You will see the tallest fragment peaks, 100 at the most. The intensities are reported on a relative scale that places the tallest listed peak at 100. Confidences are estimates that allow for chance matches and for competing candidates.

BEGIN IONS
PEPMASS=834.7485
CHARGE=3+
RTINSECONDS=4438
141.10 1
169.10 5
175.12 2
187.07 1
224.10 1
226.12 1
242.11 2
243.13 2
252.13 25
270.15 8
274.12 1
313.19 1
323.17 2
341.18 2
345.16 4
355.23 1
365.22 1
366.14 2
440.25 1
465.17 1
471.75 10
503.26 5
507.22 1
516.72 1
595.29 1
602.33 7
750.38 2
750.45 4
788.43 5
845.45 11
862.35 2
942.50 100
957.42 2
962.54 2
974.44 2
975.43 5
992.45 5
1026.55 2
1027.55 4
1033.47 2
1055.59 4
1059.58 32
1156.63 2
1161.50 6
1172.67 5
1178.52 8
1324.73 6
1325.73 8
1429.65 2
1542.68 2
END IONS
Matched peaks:
y1 +R: 175.12
y4 +AQE: 503.26
y4^2: 252.13
y5 +V: 602.33
y7 +SV: 788.43
y8 +G: 845.45
y9 +P: 942.50
y9^2: 471.75
y10 +I: 1055.59
y11 +T: 1156.63
y13 +PA: 1324.73
b2 +IC[+57.0215]: 274.12
b3 +A: 345.16
b9: 992.45
b11 +GE: 1178.52
b9-H2O: 974.44
b9-NH3: 975.43
b14-H2O: 1429.65
internal PA-CO: 141.10
internal PA: 169.10
internal EG: 187.07
internal PGS-H2O: 224.10
internal PGS: 242.11
internal PAT: 270.15
internal PGSV: 341.18
internal PGSVV: 440.25
y13 iso1: 1325.73
Best candidate: IC[+57.0215]AFNTEGVGEPATIPGSVVAQER (confident)
Calculated monoisotopic mass: 2501.2220 Da
Precursor error: +0.7 ppm
Explained intensity: 74%
Bonds covered: 12 of 23
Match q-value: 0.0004
Protein: Titin (Ttn, A2ASS6)
Organism: Mus musculus
Measured neutral mass: 2501.224 Da
Residues whose order the peaks leave open: I1-C2, F4-V9, G10-E11, P12-A13, S18-V19, A21-E23

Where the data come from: The specimen is from Mus musculus. Experimental condition: material: soleus muscle fiber sarcoplasm, laser-microdissected; extract: tryptic digest. Cleavage enzyme: trypsin. The instrument was Q Exactive.